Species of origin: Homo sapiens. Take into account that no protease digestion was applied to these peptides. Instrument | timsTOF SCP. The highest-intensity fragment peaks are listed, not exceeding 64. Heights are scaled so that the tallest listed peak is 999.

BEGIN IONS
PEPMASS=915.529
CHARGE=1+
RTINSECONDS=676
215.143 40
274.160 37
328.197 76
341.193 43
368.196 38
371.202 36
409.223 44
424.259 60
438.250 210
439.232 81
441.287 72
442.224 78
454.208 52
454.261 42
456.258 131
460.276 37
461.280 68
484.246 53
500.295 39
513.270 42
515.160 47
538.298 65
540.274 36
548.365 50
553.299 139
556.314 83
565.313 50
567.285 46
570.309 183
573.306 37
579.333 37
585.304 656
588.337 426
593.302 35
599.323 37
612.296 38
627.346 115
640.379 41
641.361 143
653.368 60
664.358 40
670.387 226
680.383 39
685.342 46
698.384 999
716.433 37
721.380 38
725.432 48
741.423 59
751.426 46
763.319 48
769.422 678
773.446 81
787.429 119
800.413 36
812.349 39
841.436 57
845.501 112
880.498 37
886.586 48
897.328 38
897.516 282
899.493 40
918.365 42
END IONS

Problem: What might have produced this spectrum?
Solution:
- AAGKQELAK: confident

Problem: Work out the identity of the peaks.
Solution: 698.384 = b_7; 769.422 = b_8; 585.304 = b_6; 588.337 = y_5; 897.516 = prec-H2O; 670.387 = a_7; 438.250 = b_5-H2O; 456.258 = b_5; 773.446 = y_7; 439.232 = b_5-NH3; 442.224 = internal QELA; 328.197 = b_4; 741.423 = a_8; 567.285 = b_6-H2O; 716.433 = y_6; 460.276 = y_4